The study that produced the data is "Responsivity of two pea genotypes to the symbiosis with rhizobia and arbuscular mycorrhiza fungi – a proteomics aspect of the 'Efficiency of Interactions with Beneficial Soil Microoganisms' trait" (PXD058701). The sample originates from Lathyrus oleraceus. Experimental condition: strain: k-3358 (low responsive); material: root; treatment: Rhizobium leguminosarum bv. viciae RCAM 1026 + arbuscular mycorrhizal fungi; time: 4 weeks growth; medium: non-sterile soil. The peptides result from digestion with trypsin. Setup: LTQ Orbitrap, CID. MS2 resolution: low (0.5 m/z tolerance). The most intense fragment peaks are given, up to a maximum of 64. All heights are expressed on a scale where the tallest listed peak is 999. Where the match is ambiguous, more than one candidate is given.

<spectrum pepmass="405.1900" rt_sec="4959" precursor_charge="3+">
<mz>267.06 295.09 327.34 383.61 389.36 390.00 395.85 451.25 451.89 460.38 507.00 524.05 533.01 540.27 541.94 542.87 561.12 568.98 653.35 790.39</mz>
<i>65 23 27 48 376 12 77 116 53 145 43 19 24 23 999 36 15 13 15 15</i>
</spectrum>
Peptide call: MYEHIETYK
Assignment confidence: 99%
Elemental formula: C55H80N12O17S; Error: -0.3 ppm; Share of listed intensity explained: 71%; Stretches of unproven order: E6-K9
Explained peaks:
y(8)++: 541.94
y(7)++: 460.38
y(7)-H2O++: 451.25
y(6)++: 395.85
a(2): 267.06
y(5)++: 327.34
y(4): 540.27
b(2): 295.09
y(5): 653.35
b(4): 561.12
y(6): 790.39